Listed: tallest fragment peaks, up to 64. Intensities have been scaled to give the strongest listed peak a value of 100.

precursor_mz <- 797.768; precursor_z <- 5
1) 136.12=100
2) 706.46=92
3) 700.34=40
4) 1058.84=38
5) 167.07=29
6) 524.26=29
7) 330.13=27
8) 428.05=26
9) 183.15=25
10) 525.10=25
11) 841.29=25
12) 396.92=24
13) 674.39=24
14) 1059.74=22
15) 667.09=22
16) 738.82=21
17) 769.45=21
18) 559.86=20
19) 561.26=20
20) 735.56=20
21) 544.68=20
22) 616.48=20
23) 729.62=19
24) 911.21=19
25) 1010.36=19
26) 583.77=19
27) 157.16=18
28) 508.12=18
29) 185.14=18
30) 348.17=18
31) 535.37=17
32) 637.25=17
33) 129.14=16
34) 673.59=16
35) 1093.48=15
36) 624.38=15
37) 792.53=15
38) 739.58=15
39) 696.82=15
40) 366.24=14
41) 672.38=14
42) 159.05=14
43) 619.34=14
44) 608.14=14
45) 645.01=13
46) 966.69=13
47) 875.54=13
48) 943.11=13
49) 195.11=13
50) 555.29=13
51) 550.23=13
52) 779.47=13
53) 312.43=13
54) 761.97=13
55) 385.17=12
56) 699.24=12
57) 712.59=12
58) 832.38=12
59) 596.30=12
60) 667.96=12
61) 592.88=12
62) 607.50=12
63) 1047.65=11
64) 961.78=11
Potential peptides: none found

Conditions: The analysed material came from Mus musculus. Mass spectrometer: Orbitrap Fusion Lumos. MS2 resolution: low (0.5 m/z tolerance).